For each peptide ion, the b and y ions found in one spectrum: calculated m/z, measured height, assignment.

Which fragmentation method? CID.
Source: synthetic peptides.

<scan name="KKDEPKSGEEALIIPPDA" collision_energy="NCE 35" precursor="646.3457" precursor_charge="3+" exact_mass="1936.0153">
<mz_array>205.082 251.137 257.197 299.663 302.135 363.711 372.224 399.187 407.227 500.259 501.267 512.271 598.320 600.299 625.356 656.841 670.359 713.383 718.885 726.414 738.440 769.925 783.406 809.477 813.446 818.451 840.920 866.978 870.468 904.967 924.491 938.519 999.511 1067.562 1124.583 1128.553 1211.615 1312.674 1425.758</mz_array>
<intensity_array>1 1 1 1 3 1 1 45 1 1 1 5 1 1 3 1 1 9 1 1 1 100 1 1 1 4 1 1 1 1 4 1 1 1 1 1 1 1 1</intensity_array>
<assignment>"y2" "b4^2" "b2" "b5^2" "y3" "b6^2" "b3" "y4" "b7^2" "b9^2" "b4" "y5" "b5" "b11^2" "y6" "b12^2" "y13^2" "b13^2" "y14^2" "b6" "y7" "b14^2" "y15^2" "y8" "b7" "b15^2" "y16^2" "b16^2" "b8" "y17^2" "b17^2" "y9" "b9" "y10" "y11" "b10" "y12" "b12" "b13"</assignment>
</scan>

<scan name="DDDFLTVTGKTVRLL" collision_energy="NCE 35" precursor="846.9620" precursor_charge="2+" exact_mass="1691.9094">
<mz_array>231.061 245.186 346.088 401.287 444.287 493.157 493.821 500.355 544.345 597.288 600.887 601.403 606.241 674.422 707.288 724.873 729.498 731.935 781.415 786.520 789.448 806.357 887.567 907.404 964.426 986.636 1087.683 1092.521 1193.568 1200.767 1292.637 1347.836 1448.738 1462.863 1561.822</mz_array>
<intensity_array>1 1 16 8 3 11 3 8 12 1 6 43 9 29 11 28 12 63 26 50 51 5 100 5 2 40 69 1 5 15 2 1 1 1 1</intensity_array>
<assignment>"b2" "y2" "b3" "y3" "y8^2" "b4" "y9^2" "y4" "y10^2" "b11^2" "y11^2" "y5" "b5" "y12^2" "b6" "b13^2" "y6" "y13^2" "b14^2" "y7" "y14^2" "b7" "y8" "b8" "b9" "y9" "y10" "b10" "b11" "y11" "b12" "y12" "b13" "y13" "b14"</assignment>
</scan>

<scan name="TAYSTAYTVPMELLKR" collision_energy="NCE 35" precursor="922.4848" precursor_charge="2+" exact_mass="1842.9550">
<mz_array>303.214 336.155 416.298 423.187 493.297 524.235 529.382 595.272 625.352 658.425 711.395 754.911 758.336 789.465 835.429 836.442 859.383 871.961 886.518 958.452 985.586 1055.504 1086.634 1186.545 1249.697 1315.588 1320.734 1421.782 1428.672 1508.814 1541.756 1669.851 1671.877 1742.915</mz_array>
<intensity_array>1 2 2 2 1 1 3 3 1 2 5 12 5 2 1 10 4 2 100 2 24 1 39 1 39 1 15 5 1 3 1 1 1 1</intensity_array>
<assignment>"y2" "b3" "y3" "b4" "y8^2" "b5" "y4" "b6" "y10^2" "y5" "y12^2" "y13^2" "b7" "y6" "b15^2" "y14^2" "b8" "y15^2" "y7" "b9" "y8" "b10" "y9" "b11" "y10" "b12" "y11" "y12" "b13" "y13" "b14" "b15" "y14" "y15"</assignment>
</scan>

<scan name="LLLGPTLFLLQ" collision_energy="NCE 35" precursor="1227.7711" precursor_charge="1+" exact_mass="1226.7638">
<mz_array>520.313 595.381 633.397 708.465 831.497 855.534 888.519 968.618 1001.603 1081.702 1114.687</mz_array>
<intensity_array>1 4 1 10 7 46 20 100 11 85 1</intensity_array>
<assignment>"y4" "b6" "y5" "b7" "y7" "b8" "y8" "b9" "y9" "b10" "y10"</assignment>
</scan>

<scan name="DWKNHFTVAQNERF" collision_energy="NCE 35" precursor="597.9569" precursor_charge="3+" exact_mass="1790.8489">
<mz_array>166.086 226.119 283.140 302.114 322.187 341.159 347.169 382.688 414.693 432.222 451.230 465.217 482.746 544.251 550.270 556.280 565.273 614.299 624.810 671.320 681.310 681.831 693.331 735.842 745.879 764.369 813.892 828.379 863.437 929.426 964.485 1028.495 1099.532 1111.553</mz_array>
<intensity_array>1 1 1 8 3 2 2 2 10 2 9 42 2 6 14 12 20 6 2 3 14 14 24 4 23 34 7 3 17 100 14 2 1 1</intensity_array>
<assignment>"y1" "y3^2" "y4^2" "b2" "y2" "b5^2" "y5^2" "y6^2" "b6^2" "y7^2" "y3" "b7^2" "y8^2" "b4" "b9^2" "y9^2" "y4" "b10^2" "y10^2" "b11^2" "b5" "y11^2" "y5" "b12^2" "y12^2" "y6" "b13^2" "b6" "y7" "b7" "y8" "b8" "b9" "y9"</assignment>
</scan>

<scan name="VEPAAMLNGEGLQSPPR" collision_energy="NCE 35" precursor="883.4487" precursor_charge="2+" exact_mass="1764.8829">
<mz_array>272.172 326.171 369.224 397.208 442.235 456.257 468.245 470.746 527.767 584.309 584.315 599.286 649.830 685.348 697.399 712.370 720.867 754.421 769.393 826.413 833.914 883.434 883.463 940.485 1012.477 1054.528 1069.498 1167.612 1182.582 1298.652 1310.641 1369.689 1397.673 1440.726 1537.779 1591.778</mz_array>
<intensity_array>1 1 19 1 1 15 2 1 1 8 8 6 1 2 4 10 4 12 100 8 1 1 1 10 9 13 3 8 6 6 12 4 20 1 2 2</intensity_array>
<assignment>"y2" "b3" "y3" "b4" "y8^2" "y4" "b5" "y9^2" "y10^2" "y11^2" "y5" "b6" "y12^2" "y13^2" "y6" "b7" "y14^2" "y7" "y15^2" "b8" "y16^2" "b9" "y8" "y9" "b10" "y10" "b11" "y11" "b12" "y12" "b13" "y13" "b14" "y14" "y15" "b16"</assignment>
</scan>

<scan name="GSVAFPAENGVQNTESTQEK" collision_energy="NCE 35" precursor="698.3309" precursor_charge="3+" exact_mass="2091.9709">
<mz_array>244.129 253.134 276.155 315.166 361.172 404.214 411.696 462.235 505.262 532.746 559.287 582.281 592.294 630.325 667.813 721.336 732.334 759.367 822.384 873.410 925.432 930.432 936.427 974.966 1018.482 1029.500 1064.485 1157.559 1220.575 1271.601 1334.618</mz_array>
<intensity_array>6 1 2 23 1 1 1 100 1 3 3 1 6 4 5 2 1 10 1 2 10 2 23 1 1 5 1 3 1 1 1</intensity_array>
<assignment>"b3" "y4^2" "y2" "b4" "y6^2" "y3" "y7^2" "b5" "y4" "y9^2" "b6" "y10^2" "y5" "b7" "y12^2" "y6" "y13^2" "b8" "y7" "b9" "y17^2" "b10" "y8" "y18^2" "y19^2" "b11" "y9" "b12" "y11" "b13" "y12"</assignment>
</scan>